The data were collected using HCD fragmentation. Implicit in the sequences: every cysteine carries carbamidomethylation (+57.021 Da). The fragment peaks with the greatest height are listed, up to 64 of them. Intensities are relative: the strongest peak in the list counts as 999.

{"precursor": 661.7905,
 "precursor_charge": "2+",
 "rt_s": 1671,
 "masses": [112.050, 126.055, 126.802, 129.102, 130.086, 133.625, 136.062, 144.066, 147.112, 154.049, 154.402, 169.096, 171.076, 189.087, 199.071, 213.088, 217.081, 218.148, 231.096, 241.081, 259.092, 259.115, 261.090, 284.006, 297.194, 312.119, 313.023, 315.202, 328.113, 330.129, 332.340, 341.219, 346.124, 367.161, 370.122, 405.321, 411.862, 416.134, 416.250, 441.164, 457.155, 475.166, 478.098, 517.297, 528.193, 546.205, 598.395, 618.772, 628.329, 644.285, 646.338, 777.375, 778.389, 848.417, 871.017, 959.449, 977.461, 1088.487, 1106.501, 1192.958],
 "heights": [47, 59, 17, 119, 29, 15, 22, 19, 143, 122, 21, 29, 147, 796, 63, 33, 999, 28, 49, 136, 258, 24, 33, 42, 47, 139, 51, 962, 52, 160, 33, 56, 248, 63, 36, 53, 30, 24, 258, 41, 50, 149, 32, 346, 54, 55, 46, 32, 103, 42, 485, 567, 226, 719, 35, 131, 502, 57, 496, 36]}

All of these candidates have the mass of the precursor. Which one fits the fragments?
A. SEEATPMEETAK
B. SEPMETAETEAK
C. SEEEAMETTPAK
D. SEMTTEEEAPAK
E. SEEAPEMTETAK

C, which is SEEEAMETTPAK. b and y ion matches: 6 for A, 4 for B, 14 for C, 5 for D and 6 for E.

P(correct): 0.99
Annotation:
- 129.102: y1-H2O
- 130.086: y1-NH3
- 147.112: y1
- 169.096: int. PA
- 189.087: a2
- 199.071: b2-H2O
- 213.088: int. ET-H2O
- 217.081: b2
- 218.148: y2
- 231.096: int. ET
- 241.081: int. EE-H2O
- 259.092: int. EE
- 261.090: int. ME
- 297.194: y3-H2O
- 312.119: int. EEA-H2O
- 315.202: y3
- 328.113: b3-H2O
- 330.129: int. EEA
- 346.124: b3
- 416.250: y4
- 457.155: b4-H2O
- 475.166: b4
- 517.297: y5
- 528.193: b5-H2O
- 546.205: b5
- 628.329: y6-H2O
- 646.338: y6
- 777.375: y7
- 848.417: y8
- 959.449: y9-H2O
- 977.461: y9
- 1088.487: y10-H2O
- 1106.501: y10